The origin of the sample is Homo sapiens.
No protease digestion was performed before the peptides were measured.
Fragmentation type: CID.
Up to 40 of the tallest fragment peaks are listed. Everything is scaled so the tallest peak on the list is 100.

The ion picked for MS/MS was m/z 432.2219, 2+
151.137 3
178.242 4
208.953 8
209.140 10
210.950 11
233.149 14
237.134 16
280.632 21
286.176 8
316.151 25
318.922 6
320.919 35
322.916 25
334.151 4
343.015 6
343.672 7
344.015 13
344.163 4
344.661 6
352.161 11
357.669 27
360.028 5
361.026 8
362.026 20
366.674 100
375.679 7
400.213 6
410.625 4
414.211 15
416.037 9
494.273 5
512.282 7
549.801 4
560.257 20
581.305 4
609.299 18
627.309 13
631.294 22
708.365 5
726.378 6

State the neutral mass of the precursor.
That works out to 862.429 Da: (m/z − 1.00728) × 2.

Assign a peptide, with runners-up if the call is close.
HVDAHATL [0.99]

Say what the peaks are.
y2: 233.149
y5: 512.282
y6: 627.309
y7: 726.378
b2: 237.134
b3: 352.161
b5: 560.257
b5²⁺: 280.632
b6: 631.294
b6²⁺: 316.151
b7²⁺: 366.674
y3-H2O: 286.176
y5-H2O: 494.273
y6-H2O: 609.299
y7-H2O: 708.365
b3-H2O: 334.151
b7-H2O²⁺: 357.669
a2: 209.140